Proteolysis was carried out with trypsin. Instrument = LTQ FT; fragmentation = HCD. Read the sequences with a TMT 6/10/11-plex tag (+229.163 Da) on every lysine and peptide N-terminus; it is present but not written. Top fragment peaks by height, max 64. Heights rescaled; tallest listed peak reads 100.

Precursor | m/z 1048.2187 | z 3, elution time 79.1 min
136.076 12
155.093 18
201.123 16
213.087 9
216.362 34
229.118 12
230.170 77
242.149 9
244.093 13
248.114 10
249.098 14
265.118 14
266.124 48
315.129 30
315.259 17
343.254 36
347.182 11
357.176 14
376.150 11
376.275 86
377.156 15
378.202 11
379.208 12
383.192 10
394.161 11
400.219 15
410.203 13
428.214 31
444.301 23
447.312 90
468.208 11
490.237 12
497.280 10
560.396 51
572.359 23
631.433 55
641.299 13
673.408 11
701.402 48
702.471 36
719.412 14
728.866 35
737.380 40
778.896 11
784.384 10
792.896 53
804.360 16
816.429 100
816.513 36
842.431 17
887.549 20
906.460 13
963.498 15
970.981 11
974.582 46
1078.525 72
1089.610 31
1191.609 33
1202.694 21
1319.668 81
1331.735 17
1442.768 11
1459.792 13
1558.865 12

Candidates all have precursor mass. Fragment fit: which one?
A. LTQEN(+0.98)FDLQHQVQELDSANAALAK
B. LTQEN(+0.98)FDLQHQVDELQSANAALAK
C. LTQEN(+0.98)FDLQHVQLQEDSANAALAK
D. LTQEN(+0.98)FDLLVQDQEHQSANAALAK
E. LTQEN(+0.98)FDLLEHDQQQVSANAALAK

A

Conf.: high
Fragment matches: b5 at 816.429 | y2 at 447.312 | y1 at 376.275 | b9 at 1319.668 | tag ion at 230.170 | b7 at 1078.525 | y4 at 631.433 | b11^2 at 792.896 | y3 at 560.396 | QH internal at 266.124 | b4 at 701.402 | y8 at 974.582 | b1 at 343.254 | y5 at 702.471 | y6 at 816.513 | b10^2 at 728.866 | b8 at 1191.609 | y9 at 1089.610 | b3 at 572.359 | b2 at 444.301 | y10 at 1202.694 | y7 at 887.549 | a1 at 315.259 | b12^2 at 842.431 | y11 at 1331.735 | DL-CO internal at 201.123 | b6 at 963.498 | DLQ internal at 357.176 | y12 at 1459.792 | b13^2 at 906.460 | LQH internal at 379.208 | y13 at 1558.865 | DL internal at 229.118 | y12-NH3 at 1442.768 | b14^2 at 970.981 | a4 at 673.408 | b11-NH3^2 at 784.384 | LQ internal at 242.149